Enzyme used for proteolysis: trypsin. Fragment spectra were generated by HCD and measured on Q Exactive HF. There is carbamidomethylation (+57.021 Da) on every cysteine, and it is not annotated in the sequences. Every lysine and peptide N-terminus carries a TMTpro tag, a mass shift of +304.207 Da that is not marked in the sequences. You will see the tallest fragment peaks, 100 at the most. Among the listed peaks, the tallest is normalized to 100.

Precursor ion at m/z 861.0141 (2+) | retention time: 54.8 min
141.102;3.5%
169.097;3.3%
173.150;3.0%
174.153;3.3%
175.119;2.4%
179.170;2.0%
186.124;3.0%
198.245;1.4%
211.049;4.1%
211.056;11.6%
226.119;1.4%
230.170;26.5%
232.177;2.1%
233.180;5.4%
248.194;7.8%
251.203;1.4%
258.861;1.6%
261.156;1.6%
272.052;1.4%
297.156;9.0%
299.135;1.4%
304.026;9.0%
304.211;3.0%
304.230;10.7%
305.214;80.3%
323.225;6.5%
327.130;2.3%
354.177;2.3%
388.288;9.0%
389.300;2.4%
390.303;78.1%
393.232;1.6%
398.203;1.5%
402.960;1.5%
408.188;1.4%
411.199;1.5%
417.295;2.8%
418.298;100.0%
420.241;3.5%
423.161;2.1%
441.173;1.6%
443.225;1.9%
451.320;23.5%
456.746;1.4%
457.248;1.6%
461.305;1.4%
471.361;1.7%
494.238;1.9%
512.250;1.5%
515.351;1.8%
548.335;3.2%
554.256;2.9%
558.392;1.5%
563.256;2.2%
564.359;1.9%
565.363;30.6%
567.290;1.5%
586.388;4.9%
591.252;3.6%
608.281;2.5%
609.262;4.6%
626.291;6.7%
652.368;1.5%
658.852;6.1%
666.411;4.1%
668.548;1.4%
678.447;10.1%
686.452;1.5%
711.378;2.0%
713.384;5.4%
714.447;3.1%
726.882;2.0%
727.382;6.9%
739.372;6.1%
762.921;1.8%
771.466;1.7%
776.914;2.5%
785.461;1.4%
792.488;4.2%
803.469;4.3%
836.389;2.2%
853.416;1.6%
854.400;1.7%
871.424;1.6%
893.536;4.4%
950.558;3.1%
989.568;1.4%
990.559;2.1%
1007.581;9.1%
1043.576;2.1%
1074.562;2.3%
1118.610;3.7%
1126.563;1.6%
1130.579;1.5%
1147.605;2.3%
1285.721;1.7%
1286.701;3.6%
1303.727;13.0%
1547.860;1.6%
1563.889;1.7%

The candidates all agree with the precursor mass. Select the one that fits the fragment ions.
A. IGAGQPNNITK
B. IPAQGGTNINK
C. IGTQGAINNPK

B, peptide IPAQGGTNINK. b and y ions matched: 5 for A, 15 for B and 4 for C.

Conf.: 99%
Assignments: y1 451.320, y2 565.363, y3 678.447, y4 792.488, y5 893.536, y6 950.558, y7 1007.581, y10 1303.727, y10++ 652.368, b1 418.298, b2 515.351, b3 586.388, b4 714.447, b5 771.466, b8 1043.576, y2-NH3 548.335, y7-H2O 989.568, y7-NH3 990.559, y8-NH3 1118.610, y10-H2O 1285.721, y10-NH3 1286.701, a1 390.303, a3 558.392, a4 686.452, internal-PA-CO 141.102, internal-PA 169.097, internal-PAQ 297.156, internal-PAQG 354.177, internal-PAQGG 411.199, internal-TNIN 443.225, internal-PAQGGT 512.250, tag ion 305.214